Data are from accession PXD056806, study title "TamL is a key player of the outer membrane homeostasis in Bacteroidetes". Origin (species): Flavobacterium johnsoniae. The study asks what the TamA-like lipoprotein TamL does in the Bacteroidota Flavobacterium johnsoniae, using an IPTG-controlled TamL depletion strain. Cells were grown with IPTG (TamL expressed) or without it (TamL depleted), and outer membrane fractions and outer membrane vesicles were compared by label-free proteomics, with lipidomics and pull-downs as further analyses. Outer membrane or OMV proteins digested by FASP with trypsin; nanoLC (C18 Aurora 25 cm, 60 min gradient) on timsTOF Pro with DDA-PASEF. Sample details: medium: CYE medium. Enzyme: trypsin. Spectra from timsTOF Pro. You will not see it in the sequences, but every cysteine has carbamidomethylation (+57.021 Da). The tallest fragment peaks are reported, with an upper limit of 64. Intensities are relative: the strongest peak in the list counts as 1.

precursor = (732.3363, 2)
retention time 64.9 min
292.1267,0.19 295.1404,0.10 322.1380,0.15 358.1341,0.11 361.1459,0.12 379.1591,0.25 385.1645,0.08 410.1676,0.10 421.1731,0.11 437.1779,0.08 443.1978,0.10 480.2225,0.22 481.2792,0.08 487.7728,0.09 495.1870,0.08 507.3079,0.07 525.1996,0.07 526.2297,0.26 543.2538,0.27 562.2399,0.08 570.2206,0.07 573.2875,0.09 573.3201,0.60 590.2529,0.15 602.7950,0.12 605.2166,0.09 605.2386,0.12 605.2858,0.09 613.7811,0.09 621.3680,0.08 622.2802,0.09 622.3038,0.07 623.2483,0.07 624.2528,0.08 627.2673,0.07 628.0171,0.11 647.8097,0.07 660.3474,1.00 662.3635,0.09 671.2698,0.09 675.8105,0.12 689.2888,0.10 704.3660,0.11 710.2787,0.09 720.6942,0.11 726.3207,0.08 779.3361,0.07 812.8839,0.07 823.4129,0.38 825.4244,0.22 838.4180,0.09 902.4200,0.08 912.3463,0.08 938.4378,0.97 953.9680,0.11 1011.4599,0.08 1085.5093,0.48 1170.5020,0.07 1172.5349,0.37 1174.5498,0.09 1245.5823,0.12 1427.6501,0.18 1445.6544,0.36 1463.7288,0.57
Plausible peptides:
1. GYASFDYSPIGMR (confident, 99%)
Modified residues: none | Mass error: +2.0 ppm | Share of listed intensity explained: 50% | Backbone bonds with an ion: 7 of 12 | Protein match: Elongation factor 4 (lepA, A5FLU8) | Location: 466-478 | Species: Flavobacterium johnsoniae | Measured neutral mass: 1462.658 Da | Order not fixed by the main ion series: G1-Y2, P9-R13
Labelled peaks: 660.3474 y6 | 938.4378 y8 | 573.3201 y5 | 1085.5093 y9 | 823.4129 y7 | 1172.5349 y10 | 543.2538 y9^2+ | 526.2297 b5 | 379.1591 b4 | 292.1267 b3 | 322.1380 internal-YAS | 361.1459 b4-H2O | 421.1731 internal-ASFD | 613.7811 y11-NH3^2+ | 622.3038 y11^2+ | 623.2483 b6-H2O